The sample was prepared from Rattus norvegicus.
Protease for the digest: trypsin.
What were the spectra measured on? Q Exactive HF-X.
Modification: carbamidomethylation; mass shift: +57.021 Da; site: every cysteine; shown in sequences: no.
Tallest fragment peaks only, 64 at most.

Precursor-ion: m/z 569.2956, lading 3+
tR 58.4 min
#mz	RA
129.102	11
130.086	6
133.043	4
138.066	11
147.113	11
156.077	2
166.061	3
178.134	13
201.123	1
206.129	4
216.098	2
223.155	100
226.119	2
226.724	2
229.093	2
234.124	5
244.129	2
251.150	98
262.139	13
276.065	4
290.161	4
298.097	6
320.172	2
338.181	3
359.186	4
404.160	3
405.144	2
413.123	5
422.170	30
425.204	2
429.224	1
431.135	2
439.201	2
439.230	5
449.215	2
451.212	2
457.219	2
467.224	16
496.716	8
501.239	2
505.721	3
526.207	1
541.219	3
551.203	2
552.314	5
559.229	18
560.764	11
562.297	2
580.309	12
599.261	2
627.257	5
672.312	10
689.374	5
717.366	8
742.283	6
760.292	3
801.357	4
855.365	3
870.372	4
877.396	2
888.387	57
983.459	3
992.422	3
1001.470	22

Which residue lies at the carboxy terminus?
K, that is, lysine.

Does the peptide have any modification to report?
No, none to report.

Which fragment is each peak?
y1 +K = 147.113, y2 +D = 262.139, y3 +C = 422.170, y4 +H = 559.229, y5 +L = 672.312, y6 +E = 801.357, y7 +S = 888.387, y8 +L = 1001.470, y8++ = 501.239, y1-H2O = 129.102, y1-NH3 = 130.086, y2-H2O = 244.129, y3-H2O = 404.160, y3-NH3 = 405.144, y4-H2O = 541.219, y7-H2O = 870.372, y8-H2O = 983.459, int HCD = 413.123, int SELH = 467.224, int LHCD = 526.207, immonium C(cam) = 133.043

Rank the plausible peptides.
LKGTFASLSELHCDK
Reliability: 90%

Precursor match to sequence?
Calculated m/z 569.2908 implies an error of +8.5 ppm.

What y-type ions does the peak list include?
y1, y2, y3, y4, y5, y6, y7 and y8.